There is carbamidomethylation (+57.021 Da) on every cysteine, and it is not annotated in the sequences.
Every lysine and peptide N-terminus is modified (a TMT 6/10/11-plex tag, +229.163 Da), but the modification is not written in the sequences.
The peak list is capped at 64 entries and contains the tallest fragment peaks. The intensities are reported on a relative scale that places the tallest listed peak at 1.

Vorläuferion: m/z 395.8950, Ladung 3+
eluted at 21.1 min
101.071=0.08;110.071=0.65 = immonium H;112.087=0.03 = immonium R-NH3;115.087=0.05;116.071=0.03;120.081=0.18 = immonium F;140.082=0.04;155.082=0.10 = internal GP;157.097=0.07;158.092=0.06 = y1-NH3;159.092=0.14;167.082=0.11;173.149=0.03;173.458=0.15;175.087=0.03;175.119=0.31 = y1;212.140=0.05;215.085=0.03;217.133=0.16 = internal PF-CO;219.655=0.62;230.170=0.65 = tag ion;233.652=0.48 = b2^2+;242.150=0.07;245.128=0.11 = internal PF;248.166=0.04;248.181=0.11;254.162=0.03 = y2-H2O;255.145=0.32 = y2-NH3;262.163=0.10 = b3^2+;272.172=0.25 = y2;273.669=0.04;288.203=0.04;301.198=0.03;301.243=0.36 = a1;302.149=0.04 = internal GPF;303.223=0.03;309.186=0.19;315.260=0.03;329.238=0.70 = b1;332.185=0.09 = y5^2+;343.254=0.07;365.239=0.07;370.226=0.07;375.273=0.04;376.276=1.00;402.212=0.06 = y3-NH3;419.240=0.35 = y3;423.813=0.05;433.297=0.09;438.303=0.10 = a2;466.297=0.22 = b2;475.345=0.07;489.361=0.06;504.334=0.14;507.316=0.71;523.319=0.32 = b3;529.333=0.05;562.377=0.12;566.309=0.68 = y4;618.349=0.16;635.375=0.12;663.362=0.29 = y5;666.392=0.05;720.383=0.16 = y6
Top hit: VHGPFFPR, secure
Formula: C55[13C]4H85N14[15N]O11 | Intensity explained: 58% | Cleavages seen: 7 of 7 | Protein match: Testicular spindle-associated protein SHCBP1L (SHCBP1L, Q9BZQ2) | Species: Homo sapiens | Order not shown by the fragments: none

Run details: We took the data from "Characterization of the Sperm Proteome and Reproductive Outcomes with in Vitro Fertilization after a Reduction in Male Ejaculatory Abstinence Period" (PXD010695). Source organism: Homo sapiens. Sample conditions: material: sperm from semen; clinical group: normal. Cleaved with trypsin. The spectra come from Orbitrap Fusion, and fragmentation was by HCD.